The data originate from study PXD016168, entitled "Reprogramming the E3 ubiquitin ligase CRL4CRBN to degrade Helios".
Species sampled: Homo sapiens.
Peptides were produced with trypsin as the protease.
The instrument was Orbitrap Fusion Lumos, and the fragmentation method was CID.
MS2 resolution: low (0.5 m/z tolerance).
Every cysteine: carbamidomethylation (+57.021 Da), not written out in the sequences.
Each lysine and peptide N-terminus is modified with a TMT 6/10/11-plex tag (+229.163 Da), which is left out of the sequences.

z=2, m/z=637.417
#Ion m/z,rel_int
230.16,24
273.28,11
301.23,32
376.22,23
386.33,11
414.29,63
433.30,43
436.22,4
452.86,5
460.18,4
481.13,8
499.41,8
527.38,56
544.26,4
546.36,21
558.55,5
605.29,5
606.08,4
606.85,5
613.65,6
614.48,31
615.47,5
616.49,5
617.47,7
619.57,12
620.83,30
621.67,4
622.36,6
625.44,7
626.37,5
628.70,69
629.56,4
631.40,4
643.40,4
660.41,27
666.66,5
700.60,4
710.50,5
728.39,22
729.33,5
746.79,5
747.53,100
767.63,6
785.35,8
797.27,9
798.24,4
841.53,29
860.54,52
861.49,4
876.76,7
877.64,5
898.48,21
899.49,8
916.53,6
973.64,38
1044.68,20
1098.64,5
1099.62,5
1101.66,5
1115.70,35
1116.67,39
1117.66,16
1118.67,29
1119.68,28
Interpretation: ALISNLGK (99%)
Mods: only the fixed ones; Elemental formula: C52[13C]8H106N12[15N]2O15; Calculated mass: 1272.8171 Da; Explained intensity: 64%; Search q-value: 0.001; Source protein: Host cell factor 1 (HCFC1, P51610); Residues: 675-682; Organism: Homo sapiens; Residues whose order the peaks leave open: none
Marked peaks: y1 376.22, y2 433.30, y3 546.36, y4 660.41, y5 747.53, y6 860.54, y7 973.64, b1 301.23, b2 414.29, b3 527.38, b4 614.48, b5 728.39, b6 841.53, b7 898.48, y4-NH3 643.40, b5-H2O 710.50, a1 273.28, a2 386.33, a3 499.41, parent-H2O²⁺ 628.70, b4 iso1 615.47, b5 iso1 729.33, y6 iso1 861.49, b7 iso1 899.49